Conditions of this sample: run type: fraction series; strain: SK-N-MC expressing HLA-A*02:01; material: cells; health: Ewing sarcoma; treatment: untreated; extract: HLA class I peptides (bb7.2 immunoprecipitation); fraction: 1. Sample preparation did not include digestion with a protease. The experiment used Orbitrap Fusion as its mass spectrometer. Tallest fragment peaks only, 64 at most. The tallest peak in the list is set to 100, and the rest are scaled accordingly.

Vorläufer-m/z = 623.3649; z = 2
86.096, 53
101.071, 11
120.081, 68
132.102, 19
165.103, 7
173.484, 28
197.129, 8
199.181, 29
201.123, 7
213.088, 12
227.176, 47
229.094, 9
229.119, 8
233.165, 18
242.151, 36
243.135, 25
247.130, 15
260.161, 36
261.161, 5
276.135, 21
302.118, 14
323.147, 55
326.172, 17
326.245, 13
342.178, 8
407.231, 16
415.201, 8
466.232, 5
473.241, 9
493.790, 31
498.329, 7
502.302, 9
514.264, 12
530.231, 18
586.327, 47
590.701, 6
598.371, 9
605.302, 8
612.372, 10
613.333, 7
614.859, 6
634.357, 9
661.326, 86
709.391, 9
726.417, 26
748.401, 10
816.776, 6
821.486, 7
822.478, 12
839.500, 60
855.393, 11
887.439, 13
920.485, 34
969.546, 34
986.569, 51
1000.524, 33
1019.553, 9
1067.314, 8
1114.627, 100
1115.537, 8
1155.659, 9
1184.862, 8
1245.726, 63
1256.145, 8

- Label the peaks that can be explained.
  imm(L/I) at 86.10 | imm(Q) at 101.07 | imm(F) at 120.08 | y1 at 132.10 | a2 at 199.18 | internal-VT at 201.12 | b2 at 227.18 | internal-NN at 229.09 | internal-LF-CO at 233.17 | y2-H2O at 242.15 | y2-NH3 at 243.14 | y2 at 260.16 | internal-LF at 261.16 | internal-FQ at 276.14 | b3 at 326.25 | internal-NNL at 342.18 | y3 at 407.23 | b5 at 498.33 | y4-H2O at 502.30 | b6 at 612.37 | y5 at 634.36 | b7-NH3 at 709.39 | b7 at 726.42 | y6 at 748.40 | b8-H2O at 821.49 | b8-NH3 at 822.48 | b8 at 839.50 | y8 at 920.49 | b9-NH3 at 969.55 | b9 at 986.57 | y9 at 1019.55 | b10 at 1114.63 | p at 1245.73

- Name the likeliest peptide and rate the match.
  - ILVTANNLFQL - 0.99